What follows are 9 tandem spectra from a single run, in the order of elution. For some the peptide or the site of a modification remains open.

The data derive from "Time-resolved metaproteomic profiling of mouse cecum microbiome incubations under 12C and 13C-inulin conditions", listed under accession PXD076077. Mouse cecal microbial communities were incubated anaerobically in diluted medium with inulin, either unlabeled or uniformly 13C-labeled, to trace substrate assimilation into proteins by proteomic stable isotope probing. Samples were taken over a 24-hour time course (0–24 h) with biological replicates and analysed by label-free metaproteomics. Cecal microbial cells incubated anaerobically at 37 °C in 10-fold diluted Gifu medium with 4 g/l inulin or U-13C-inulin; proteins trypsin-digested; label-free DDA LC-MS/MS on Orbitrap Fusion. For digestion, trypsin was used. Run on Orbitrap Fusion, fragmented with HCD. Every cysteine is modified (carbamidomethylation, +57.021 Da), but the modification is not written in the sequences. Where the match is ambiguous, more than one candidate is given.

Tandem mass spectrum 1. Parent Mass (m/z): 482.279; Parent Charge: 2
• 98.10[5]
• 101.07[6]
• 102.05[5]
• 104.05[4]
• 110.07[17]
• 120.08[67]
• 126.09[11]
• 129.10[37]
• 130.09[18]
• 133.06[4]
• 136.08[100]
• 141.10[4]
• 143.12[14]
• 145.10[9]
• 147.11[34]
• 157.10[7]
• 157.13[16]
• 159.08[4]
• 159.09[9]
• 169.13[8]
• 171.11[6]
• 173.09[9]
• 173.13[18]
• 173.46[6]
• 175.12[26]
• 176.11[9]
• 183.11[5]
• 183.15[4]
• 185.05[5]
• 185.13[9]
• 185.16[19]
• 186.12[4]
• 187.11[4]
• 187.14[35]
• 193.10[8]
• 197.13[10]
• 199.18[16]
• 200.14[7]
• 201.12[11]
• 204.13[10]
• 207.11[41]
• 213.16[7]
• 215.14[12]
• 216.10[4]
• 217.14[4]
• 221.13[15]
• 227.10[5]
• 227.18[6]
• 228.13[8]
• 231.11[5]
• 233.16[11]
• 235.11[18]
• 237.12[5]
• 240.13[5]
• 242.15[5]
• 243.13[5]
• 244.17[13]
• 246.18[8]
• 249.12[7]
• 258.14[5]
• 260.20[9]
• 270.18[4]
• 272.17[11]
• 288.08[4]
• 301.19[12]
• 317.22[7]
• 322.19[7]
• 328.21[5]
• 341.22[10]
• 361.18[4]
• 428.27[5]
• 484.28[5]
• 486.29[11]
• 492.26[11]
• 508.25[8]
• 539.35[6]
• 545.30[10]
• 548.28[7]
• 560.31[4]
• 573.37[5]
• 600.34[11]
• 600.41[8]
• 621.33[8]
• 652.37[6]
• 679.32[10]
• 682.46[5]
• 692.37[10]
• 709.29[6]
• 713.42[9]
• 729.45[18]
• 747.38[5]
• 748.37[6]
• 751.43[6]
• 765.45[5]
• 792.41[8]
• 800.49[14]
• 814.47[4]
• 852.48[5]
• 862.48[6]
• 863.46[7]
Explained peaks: 147.11 is y1 +K | 260.20 is y2 +I | 600.41 is y6 | 729.45 is y7 +E | 800.49 is y8 +A | 235.11 is b2 +YA | 129.10 is y1-H2O | 130.09 is y1-NH3 | 207.11 is a2 | 270.18 is internal GVL | 341.22 is internal GVLA | 102.05 is E immonium | 136.08 is Y immonium
Rank 1: YAEGVLAIK
Certainty: 55%
Close rivals: YAEGLLAVK (confidence 20%)

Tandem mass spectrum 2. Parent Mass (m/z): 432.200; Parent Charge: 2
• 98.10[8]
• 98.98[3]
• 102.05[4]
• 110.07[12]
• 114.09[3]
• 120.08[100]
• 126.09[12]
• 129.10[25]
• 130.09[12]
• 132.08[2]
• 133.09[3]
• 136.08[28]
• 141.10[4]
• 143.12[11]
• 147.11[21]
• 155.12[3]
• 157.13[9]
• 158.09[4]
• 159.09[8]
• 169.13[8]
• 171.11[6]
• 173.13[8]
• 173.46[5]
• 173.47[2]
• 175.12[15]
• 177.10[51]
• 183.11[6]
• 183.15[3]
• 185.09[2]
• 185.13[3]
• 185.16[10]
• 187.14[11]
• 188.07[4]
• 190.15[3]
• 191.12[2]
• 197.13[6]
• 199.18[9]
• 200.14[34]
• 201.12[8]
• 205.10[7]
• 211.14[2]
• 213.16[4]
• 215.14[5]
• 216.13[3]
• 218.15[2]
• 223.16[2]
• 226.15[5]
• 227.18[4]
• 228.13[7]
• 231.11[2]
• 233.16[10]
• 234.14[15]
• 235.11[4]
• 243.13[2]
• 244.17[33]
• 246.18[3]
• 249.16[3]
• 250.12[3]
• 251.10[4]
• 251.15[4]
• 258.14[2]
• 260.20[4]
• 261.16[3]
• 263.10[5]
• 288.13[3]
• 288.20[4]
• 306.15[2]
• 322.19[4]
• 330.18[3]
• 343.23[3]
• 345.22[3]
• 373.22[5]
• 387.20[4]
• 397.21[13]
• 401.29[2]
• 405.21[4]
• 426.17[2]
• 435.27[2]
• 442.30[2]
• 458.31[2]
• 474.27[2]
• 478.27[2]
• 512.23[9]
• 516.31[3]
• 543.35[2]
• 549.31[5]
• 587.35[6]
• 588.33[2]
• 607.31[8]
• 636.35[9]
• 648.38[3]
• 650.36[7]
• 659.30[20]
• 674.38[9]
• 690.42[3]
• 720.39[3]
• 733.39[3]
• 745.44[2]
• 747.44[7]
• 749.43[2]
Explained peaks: 147.11 is y1 +K | 234.14 is y2 +S | 397.21 is y3 +Y | 512.23 is y4 +D | 659.30 is y5 +F | 205.10 is b2 +GF | 129.10 is y1-H2O | 130.09 is y1-NH3 | 216.13 is y2-H2O | 177.10 is a2 | 426.17 is internal FDY | 120.08 is F immonium | 136.08 is Y immonium
Rank 1: GFFDYSK
Certainty: 80%
Close rivals: none found

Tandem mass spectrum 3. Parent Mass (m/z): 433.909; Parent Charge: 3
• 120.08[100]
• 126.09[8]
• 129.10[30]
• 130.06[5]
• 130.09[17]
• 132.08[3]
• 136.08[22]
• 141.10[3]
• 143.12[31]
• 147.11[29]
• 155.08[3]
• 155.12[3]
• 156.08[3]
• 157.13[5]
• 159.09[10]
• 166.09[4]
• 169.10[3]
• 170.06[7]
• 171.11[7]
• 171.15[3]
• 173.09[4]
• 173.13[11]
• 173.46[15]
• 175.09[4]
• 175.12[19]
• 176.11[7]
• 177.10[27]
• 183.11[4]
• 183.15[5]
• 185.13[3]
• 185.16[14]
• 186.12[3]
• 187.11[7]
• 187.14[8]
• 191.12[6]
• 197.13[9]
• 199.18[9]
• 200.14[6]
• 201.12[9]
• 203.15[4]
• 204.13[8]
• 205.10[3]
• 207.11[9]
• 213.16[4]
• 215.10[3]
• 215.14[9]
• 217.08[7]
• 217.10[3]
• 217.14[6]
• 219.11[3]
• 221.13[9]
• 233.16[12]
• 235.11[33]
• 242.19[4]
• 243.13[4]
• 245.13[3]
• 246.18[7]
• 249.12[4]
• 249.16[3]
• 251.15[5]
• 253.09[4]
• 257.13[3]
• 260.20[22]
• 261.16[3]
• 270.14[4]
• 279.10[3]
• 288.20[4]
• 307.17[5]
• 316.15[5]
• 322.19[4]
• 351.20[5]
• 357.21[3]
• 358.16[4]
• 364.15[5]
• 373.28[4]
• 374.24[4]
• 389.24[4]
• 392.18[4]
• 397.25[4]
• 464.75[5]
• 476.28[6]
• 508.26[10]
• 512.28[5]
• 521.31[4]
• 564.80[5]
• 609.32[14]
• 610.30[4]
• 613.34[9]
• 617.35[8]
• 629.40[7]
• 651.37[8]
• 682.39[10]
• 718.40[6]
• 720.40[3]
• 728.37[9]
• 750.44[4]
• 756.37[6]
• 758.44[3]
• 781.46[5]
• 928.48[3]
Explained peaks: no ion series assigned
Rank 1: no confident match

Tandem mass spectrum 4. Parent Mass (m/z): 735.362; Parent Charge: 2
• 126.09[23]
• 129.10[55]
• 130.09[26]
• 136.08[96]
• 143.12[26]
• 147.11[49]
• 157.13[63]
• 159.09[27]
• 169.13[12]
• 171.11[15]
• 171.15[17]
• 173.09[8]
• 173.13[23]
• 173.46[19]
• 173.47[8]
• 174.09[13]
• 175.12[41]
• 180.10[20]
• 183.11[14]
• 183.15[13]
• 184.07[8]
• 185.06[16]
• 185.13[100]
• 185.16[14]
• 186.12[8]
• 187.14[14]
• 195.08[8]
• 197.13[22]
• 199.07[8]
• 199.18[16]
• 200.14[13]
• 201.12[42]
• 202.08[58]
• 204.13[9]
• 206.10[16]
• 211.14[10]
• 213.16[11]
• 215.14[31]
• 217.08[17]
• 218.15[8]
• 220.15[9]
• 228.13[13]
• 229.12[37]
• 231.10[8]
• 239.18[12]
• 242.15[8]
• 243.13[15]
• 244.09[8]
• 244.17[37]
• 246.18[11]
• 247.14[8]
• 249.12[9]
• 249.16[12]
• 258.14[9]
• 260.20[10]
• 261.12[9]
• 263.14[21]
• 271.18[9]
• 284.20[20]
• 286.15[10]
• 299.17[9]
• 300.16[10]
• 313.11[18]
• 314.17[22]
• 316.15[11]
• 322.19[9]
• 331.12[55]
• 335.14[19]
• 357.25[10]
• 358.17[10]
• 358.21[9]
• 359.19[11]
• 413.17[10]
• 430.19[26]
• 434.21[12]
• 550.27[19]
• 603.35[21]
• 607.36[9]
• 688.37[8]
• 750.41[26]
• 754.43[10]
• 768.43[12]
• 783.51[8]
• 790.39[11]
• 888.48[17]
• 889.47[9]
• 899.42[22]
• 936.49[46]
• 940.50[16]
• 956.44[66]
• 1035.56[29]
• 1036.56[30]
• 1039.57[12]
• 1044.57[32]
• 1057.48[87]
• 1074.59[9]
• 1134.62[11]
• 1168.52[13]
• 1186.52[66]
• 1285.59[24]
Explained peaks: no ion series assigned
Rank 1: unidentified

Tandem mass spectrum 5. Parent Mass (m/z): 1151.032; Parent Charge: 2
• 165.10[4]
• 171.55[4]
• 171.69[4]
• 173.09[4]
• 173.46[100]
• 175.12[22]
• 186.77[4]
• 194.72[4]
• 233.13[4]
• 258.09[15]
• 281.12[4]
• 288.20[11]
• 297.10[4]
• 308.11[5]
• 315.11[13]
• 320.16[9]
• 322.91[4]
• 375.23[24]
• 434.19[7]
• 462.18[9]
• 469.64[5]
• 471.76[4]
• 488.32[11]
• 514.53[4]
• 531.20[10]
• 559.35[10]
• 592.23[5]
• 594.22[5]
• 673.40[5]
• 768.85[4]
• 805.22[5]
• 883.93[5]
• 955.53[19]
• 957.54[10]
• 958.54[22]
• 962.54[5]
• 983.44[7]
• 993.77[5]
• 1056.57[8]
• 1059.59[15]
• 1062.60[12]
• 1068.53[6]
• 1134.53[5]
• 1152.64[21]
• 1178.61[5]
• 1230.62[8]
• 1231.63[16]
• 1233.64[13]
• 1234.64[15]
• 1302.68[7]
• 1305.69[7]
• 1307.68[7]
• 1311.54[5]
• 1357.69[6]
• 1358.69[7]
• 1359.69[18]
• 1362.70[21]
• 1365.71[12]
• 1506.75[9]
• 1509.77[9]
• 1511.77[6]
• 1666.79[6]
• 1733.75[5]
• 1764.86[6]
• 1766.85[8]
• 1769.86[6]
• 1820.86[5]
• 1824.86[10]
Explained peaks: no ion series assigned
Rank 1: no peptide assigned

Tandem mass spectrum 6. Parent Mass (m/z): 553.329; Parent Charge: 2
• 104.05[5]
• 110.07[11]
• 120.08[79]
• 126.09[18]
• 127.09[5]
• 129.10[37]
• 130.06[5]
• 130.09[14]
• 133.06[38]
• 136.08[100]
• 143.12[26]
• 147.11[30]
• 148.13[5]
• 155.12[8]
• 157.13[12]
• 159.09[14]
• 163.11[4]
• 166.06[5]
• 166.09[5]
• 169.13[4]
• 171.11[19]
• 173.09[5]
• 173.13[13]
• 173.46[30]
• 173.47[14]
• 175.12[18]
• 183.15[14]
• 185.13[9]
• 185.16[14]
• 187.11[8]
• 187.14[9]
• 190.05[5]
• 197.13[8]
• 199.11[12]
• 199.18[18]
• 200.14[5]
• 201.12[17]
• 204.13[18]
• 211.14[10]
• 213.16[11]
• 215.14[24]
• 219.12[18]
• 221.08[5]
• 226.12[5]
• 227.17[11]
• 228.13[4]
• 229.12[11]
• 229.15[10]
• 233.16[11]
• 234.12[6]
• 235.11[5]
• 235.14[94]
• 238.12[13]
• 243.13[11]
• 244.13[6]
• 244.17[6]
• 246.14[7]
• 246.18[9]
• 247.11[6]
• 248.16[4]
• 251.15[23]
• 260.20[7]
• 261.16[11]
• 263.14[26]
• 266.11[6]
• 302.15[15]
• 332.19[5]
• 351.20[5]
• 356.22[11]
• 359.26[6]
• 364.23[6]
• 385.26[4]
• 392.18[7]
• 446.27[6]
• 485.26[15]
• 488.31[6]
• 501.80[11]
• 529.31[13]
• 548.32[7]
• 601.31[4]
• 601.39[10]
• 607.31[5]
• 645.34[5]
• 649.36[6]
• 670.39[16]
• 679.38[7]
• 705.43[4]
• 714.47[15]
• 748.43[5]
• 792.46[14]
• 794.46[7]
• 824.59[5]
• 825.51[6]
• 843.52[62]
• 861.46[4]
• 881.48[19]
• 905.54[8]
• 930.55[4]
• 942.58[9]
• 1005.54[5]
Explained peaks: no ion series assigned
Rank 1: no confident match

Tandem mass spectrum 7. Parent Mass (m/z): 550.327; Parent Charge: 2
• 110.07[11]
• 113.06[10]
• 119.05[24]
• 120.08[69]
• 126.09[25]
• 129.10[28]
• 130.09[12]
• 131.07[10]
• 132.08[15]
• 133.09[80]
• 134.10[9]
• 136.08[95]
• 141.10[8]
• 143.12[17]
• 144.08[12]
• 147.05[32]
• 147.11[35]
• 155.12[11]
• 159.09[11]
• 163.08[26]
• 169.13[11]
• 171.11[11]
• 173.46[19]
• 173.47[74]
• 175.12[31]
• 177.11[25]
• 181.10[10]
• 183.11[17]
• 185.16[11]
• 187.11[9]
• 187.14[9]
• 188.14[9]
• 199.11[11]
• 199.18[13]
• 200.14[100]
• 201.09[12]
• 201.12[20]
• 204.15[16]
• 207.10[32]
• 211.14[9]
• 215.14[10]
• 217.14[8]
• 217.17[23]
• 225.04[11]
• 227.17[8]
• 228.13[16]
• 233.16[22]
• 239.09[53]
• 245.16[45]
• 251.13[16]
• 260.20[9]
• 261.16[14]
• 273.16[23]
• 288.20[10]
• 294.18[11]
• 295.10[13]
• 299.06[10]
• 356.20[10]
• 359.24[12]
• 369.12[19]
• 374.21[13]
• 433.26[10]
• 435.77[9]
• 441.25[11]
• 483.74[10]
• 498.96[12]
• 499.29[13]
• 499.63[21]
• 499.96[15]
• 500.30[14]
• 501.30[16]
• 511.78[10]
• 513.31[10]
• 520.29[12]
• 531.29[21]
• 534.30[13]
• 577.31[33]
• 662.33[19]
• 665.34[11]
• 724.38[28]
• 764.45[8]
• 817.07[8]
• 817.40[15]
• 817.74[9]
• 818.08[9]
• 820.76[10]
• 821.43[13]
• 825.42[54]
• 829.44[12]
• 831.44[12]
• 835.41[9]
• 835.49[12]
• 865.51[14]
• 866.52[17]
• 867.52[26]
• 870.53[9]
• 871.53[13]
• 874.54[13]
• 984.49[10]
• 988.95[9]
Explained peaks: no ion series assigned
Rank 1: unknown

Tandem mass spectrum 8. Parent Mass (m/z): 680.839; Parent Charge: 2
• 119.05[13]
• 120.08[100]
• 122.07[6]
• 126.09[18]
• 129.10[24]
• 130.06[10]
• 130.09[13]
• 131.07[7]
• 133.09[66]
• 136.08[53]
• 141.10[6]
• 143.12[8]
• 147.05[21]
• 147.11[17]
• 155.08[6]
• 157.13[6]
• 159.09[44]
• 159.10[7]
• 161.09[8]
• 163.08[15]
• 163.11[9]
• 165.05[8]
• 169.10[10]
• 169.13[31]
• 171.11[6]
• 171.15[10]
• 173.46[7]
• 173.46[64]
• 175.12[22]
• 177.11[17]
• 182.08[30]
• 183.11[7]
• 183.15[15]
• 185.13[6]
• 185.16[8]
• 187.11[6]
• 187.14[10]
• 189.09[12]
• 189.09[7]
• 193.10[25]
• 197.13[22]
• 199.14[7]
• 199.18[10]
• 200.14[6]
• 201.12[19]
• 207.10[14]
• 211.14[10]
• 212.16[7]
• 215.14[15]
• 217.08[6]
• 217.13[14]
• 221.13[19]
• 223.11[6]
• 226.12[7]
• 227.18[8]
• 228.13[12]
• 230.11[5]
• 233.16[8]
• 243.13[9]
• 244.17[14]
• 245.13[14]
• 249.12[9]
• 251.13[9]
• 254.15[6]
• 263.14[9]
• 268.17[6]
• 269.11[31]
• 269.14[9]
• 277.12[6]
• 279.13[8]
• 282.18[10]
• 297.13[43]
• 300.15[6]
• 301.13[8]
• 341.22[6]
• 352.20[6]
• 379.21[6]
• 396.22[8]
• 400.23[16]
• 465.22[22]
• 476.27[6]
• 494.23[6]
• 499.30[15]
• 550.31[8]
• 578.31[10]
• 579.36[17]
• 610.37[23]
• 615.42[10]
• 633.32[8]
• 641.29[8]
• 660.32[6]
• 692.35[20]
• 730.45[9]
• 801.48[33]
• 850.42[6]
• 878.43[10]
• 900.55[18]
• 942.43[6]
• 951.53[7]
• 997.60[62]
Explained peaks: no ion series assigned
Rank 1: no confident match

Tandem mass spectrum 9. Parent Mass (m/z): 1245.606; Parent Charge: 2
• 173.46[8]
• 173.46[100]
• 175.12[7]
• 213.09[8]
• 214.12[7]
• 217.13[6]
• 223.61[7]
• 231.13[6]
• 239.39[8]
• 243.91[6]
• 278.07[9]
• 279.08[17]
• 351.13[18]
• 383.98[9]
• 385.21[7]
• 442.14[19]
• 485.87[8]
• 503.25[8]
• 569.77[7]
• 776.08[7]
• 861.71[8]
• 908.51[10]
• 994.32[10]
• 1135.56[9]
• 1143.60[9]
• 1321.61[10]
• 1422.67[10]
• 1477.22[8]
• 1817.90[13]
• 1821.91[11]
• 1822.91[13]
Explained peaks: no ion series assigned
Rank 1: unassigned